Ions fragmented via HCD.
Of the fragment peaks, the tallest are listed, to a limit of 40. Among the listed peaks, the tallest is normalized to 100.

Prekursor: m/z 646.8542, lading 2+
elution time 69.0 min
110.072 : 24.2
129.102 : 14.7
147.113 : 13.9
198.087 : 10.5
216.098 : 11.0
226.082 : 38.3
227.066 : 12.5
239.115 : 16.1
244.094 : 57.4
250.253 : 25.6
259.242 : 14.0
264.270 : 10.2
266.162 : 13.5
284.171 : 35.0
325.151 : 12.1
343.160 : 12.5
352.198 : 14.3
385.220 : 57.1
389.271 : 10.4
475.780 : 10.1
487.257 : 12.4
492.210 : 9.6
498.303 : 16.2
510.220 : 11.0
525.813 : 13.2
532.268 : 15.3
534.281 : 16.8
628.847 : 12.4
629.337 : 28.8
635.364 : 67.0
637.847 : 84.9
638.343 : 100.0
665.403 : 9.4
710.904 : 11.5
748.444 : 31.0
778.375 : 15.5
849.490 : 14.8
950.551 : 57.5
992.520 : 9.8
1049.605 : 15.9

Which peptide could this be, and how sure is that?
1. QDVTTLHITHK | 0.99

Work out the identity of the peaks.
147.113 (y1+ +K); 284.171 (y2+ +H); 385.220 (y3+ +T); 498.303 (y4+ +I); 635.364 (y5+ +H); 748.444 (y6+ +L); 849.490 (y7+ +T); 950.551 (y8+ +T); 475.780 (y8++); 1049.605 (y9+ +V); 244.094 (b2+ +QD); 343.160 (b3+ +V); 129.102 (y1-H2O+); 266.162 (y2-H2O+); 226.082 (b2-H2O+); 227.066 (b2-NH3+); 325.151 (b3-H2O+); 778.375 (b7-NH3+); 992.520 (b9-NH3+); 216.098 (a2+); 637.847 (prec-H2O++); 638.343 (prec-NH3++); 239.115 (internal TH); 352.198 (internal TLH); 110.072 (imm. H)

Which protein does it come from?
Protein FAM187B (FAM187B, Q17R55), residues 111 to 121.